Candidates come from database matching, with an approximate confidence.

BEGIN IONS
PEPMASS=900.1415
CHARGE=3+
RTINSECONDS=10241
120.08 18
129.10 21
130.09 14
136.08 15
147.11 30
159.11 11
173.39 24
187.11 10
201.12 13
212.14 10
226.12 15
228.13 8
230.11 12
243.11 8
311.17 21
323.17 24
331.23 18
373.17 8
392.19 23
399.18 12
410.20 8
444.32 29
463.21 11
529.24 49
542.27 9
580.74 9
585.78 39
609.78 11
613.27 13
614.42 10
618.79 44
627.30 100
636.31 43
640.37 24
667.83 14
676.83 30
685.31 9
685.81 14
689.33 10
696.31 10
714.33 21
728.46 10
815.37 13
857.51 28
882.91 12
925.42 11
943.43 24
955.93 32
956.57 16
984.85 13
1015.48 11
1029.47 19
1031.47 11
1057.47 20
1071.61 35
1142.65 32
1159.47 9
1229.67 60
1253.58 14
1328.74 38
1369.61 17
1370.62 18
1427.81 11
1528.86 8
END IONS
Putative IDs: {"M[+15.9949]GHVTATTQNLTVVSADVENGILAIK": "very strong"}
PTMs: oxidation on M1; Calculated mass: 2697.4007 Da; Precursor error: +0.7 ppm; Explained intensity: 65%; Backbone bonds with an ion: 18 of 25; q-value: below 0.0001; Neutral mass: 2697.403 Da
Peak identities:
y1-H2O	129.10
y1-NH3	130.09
y1	147.11
VS-CO internal	159.11
VS internal	187.11
VT internal	201.12
NL internal	228.13
TQ internal	230.11
QN internal	243.11
y3	331.23
VSAD internal	373.17
b8-H2O++	399.18
y4	444.32
b9-H2O++	463.21
b10++	529.24
b11++	585.78
b6	613.27
y6	614.42
b12-H2O++	627.30
b12++	636.31
b13-H2O++	676.83
b7-H2O	696.31
b7	714.33
y7	728.46
b8	815.37
y8	857.51
b9-H2O	925.42
b9	943.43
y9	956.57
b10	1057.47
y10	1071.61
y11	1142.65
y12	1229.67
b12-H2O	1253.58
y13	1328.74
y14	1427.81
y15	1528.86

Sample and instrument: Conditions of this sample: organism: human gut microbiota; material: fecal microbes (stool). Proteins were subjected to digestion with trypsin. Mass spectrometer: Orbitrap Fusion. Fragmentation method: HCD.